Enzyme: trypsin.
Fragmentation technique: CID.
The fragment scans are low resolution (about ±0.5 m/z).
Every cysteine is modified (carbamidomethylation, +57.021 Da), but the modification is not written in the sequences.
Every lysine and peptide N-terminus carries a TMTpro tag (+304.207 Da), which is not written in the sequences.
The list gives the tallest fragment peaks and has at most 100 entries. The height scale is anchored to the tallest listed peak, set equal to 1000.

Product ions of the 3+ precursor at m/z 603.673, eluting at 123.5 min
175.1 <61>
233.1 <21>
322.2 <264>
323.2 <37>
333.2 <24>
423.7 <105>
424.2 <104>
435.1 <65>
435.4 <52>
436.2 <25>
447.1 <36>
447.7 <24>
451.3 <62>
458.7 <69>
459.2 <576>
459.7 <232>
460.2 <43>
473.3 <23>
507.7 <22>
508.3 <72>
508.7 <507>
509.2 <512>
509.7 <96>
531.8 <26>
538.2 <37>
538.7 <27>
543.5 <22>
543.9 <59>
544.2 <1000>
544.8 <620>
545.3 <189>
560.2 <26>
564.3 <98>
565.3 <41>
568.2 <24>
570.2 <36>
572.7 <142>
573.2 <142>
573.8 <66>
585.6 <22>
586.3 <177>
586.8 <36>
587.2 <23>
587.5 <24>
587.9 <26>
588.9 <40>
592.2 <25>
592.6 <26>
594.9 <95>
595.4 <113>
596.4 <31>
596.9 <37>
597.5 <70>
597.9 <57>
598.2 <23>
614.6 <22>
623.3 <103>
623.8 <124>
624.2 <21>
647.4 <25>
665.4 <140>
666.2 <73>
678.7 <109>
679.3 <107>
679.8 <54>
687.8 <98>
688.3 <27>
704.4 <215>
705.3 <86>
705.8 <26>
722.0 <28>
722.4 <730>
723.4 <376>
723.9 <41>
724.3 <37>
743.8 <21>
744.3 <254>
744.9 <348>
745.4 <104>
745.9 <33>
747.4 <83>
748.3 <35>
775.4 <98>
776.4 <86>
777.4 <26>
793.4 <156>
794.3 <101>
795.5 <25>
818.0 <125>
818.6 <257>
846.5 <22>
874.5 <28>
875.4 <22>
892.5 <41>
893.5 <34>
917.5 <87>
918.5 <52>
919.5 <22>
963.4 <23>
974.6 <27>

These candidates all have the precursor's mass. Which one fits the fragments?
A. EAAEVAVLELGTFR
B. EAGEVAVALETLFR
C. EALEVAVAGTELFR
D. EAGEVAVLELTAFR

Option C, EALEVAVAGTELFR.

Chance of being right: 0.99
Identified fragments:
m/z 175.1: y1
m/z 322.2: y2
m/z 564.3: y4
m/z 665.4: y5
m/z 722.4: y6
m/z 793.4: y7
m/z 892.5: y8
m/z 747.4: b4
m/z 846.5: b5
m/z 917.5: b6
m/z 509.2: b7(2+)
m/z 544.2: b8(2+)
m/z 572.7: b9(2+)
m/z 623.8: b10(2+)
m/z 687.8: b11(2+)
m/z 744.9: b12(2+)
m/z 818.0: b13(2+)
m/z 704.4: y6-H2O
m/z 565.3: y4 13C
m/z 666.2: y5 13C
m/z 705.3: y6-H2O 13C
m/z 723.4: y6 13C
m/z 748.3: b4 13C
m/z 794.3: y7 13C
m/z 918.5: b6 13C